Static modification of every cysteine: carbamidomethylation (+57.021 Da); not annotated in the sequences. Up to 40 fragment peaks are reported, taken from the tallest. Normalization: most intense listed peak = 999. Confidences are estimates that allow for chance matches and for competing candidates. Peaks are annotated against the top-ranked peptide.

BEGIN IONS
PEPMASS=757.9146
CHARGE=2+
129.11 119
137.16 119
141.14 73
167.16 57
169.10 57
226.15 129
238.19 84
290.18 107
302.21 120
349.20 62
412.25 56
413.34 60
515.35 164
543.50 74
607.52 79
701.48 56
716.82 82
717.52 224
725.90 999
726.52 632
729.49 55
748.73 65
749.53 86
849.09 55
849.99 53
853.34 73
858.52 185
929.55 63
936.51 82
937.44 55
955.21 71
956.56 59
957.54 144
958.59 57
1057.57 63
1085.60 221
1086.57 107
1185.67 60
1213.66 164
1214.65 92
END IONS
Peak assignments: 302.21 -> y2 | 515.35 -> b4 | 729.49 -> b6 | 858.52 -> b7 | 957.54 -> b8 | 1085.60 -> b9 | 543.50 -> b9^2 | 1213.66 -> b10 | 137.16 -> y1-H2O | 412.25 -> y3-H2O | 413.34 -> y3-NH3 | 701.48 -> a6 | 929.55 -> a8 | 1057.57 -> a9 | 1185.67 -> a10 | 958.59 -> b8 iso1 | 1086.57 -> b9 iso1 | 1214.65 -> b10 iso1
Peptide matches:
  R(+10.01)K(+8.01)PDTIEVQQM(+15.99)K(+8.01) (prob. 0.99)
Mods: a heavy SILAC label on R1, a heavy SILAC label on K2, oxidation on M11 and a heavy SILAC label on K12
Bonds covered: 6 of 11
Order not fixed by the main ion series: R1-D4, T5-I6, M11-K12

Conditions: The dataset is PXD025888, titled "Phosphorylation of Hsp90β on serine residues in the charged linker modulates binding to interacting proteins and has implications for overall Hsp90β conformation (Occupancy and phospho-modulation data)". The sample was taken from Homo sapiens. The instrument was Orbitrap Fusion. Fragments were measured at unit resolution, so match them within 0.5 m/z.